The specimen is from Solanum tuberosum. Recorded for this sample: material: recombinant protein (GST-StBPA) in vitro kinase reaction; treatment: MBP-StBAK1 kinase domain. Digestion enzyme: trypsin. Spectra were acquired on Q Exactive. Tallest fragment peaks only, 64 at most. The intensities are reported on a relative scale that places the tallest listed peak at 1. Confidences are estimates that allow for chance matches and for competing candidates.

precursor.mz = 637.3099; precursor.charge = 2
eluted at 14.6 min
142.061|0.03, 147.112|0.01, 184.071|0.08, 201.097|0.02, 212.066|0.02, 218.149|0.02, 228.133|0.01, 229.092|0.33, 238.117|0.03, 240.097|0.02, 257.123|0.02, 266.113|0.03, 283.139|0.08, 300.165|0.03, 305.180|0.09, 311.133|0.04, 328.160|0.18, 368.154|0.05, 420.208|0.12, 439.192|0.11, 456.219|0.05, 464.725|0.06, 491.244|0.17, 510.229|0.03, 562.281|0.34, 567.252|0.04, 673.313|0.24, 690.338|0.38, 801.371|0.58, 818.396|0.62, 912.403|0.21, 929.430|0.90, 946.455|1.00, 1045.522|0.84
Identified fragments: no assignments
Peptide call: none found
Measured neutral mass: 1272.605 Da